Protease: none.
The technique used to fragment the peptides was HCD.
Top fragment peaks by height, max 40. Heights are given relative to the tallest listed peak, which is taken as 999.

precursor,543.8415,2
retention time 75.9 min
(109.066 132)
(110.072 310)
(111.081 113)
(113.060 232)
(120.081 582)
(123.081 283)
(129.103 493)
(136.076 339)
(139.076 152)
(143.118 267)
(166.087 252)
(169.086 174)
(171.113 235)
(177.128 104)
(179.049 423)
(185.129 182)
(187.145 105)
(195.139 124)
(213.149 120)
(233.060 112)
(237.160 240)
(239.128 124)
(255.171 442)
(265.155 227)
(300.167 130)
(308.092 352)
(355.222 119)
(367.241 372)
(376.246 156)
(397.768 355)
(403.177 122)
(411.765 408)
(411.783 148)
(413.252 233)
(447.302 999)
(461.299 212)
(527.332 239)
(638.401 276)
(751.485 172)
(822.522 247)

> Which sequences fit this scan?
[Acetyl]-TRLPKLAVF (secure)

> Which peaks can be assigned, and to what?
y1+ +F at 166.087, y2+ +V at 265.155, b2+ +[Acetyl]-TR at 300.167, b3+ +L at 413.252, b5+ +PK at 638.401, b6+ +L at 751.485, b6++ at 376.246, b7+ +A at 822.522, b7++ at 411.765, b8++ +V at 461.299, b6-H2O++ at 367.241, imm(F) at 120.081

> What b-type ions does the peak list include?
b2, b3, b5, b6, b7 and b8.

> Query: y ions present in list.
y1 and y2.

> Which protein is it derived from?
Magnesium-dependent phosphatase 1 (Mdp1, Q9D967), residues 2 to 10.

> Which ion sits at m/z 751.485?
Ion b6+ is the peak at m/z 751.485: the first 6 residues (TRLPKL), charge 1+.